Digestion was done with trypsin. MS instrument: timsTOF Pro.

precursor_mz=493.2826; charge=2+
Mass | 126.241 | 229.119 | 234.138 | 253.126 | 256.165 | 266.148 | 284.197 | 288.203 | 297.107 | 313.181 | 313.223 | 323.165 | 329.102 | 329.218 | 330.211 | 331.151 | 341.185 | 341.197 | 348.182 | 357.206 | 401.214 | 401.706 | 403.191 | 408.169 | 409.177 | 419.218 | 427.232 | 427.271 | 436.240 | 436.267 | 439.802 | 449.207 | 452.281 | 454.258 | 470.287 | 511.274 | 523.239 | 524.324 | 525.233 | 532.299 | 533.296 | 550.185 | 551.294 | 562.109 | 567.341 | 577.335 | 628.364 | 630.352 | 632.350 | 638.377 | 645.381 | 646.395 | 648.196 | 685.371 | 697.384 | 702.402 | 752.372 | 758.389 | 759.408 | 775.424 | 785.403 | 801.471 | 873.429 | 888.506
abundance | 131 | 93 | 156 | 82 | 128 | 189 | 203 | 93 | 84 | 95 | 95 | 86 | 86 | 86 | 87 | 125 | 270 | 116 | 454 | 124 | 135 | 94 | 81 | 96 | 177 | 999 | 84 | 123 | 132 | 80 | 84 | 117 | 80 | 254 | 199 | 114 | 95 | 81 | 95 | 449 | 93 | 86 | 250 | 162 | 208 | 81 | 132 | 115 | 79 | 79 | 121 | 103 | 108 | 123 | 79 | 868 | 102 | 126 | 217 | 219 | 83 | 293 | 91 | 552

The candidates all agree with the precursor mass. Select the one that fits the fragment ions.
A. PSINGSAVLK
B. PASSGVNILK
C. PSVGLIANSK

C, peptide PSVGLIANSK.

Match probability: 99%
Peak assignments:
  234.138 y2
  266.148 b3-H2O
  323.165 b4-H2O
  348.182 y3
  357.206 internal-SVGL
  419.218 y4
  436.240 y9-NH3++
  454.258 b5
  532.299 y5
  567.341 b6
  638.377 b7
  645.381 y6
  685.371 y7-NH3
  702.402 y7
  801.471 y8
  888.506 y9